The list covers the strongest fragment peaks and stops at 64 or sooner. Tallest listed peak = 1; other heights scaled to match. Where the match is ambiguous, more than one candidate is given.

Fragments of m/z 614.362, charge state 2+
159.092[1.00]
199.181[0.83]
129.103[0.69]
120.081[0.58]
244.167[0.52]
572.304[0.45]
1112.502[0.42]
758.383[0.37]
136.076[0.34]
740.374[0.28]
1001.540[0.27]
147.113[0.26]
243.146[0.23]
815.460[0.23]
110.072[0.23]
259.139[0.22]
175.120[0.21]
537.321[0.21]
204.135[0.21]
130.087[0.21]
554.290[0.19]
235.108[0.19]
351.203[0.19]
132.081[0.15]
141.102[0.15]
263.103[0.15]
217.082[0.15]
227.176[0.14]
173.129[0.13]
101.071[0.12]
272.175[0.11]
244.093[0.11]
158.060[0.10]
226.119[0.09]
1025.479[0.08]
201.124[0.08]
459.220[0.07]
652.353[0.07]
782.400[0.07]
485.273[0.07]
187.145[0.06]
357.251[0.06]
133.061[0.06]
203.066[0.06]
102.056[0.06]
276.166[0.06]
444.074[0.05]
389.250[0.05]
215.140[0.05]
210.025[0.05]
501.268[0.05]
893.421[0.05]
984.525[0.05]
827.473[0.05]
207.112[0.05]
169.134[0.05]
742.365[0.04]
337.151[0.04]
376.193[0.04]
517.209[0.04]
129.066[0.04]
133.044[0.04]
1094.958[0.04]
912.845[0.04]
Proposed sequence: ILWSENKLPK
Conf.: 0.98
Mods: none; Bond coverage: 5 of 9; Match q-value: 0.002; Source protein: Diaminopropionate ammonia-lyase (HMPREF9195_01607, A0AA87TG86)
Ion assignments:
y1 147.11
y2 244.17
y3 357.25
y7 815.46
y8 1001.54
y8++ 501.27
b2 227.18
y1-H2O 129.10
y1-NH3 130.09
y8-NH3 984.53
a2 199.18
int(SENK) 459.22
int(ENKL) 485.27
imm(E) 102.06
imm(W) 159.09

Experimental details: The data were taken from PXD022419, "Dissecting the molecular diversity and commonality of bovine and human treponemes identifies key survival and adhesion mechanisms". Recorded for this sample: material: cell pellet. The protease here was trypsin. Instrument: Q Exactive.